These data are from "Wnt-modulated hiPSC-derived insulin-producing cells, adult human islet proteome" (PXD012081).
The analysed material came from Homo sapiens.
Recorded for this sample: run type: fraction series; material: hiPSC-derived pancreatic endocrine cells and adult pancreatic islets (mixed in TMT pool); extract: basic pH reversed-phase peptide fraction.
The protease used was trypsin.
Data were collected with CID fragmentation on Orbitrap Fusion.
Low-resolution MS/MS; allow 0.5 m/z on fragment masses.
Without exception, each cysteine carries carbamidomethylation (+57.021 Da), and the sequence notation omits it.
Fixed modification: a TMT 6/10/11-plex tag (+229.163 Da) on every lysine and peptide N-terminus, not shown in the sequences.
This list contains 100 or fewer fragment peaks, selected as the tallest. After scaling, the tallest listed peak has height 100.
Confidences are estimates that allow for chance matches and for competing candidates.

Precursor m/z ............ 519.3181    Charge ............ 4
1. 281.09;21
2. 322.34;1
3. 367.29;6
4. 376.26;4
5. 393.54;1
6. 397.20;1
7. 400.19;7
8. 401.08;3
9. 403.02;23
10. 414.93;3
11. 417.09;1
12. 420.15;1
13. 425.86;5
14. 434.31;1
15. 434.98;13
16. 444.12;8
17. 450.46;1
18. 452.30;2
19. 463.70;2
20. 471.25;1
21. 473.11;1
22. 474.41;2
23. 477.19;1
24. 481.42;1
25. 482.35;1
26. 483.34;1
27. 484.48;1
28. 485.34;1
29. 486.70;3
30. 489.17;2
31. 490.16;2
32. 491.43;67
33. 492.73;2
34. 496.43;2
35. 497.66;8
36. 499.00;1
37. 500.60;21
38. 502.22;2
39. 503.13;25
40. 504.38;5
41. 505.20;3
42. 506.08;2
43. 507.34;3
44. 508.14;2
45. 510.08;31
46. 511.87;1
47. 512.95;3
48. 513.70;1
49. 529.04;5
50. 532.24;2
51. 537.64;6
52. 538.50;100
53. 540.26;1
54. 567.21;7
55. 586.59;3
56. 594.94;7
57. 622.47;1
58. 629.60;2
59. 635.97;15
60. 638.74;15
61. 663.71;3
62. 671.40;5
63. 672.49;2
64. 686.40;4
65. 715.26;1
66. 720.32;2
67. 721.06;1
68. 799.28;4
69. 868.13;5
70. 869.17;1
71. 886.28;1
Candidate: STNPGISIGDVAKK
Confidence: 0.99
PTMs: only the fixed ones; Theoretical neutral mass: 2073.2402 Da; Share of listed intensity explained: 65%; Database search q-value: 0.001; Source protein: High mobility group protein B3 (HMGB3, O15347); Residues: 113-126
Labelled peaks:
367.29  y2++
376.26  y1+
403.02  y3++
434.98  b7-H2O++
444.12  b7++
491.43  b8-H2O++
500.60  b8++
510.08  y5++
532.24  b3+
538.50  y6++
594.94  y7++
635.97  b11++
638.74  y8++
671.40  b12++
686.40  b5+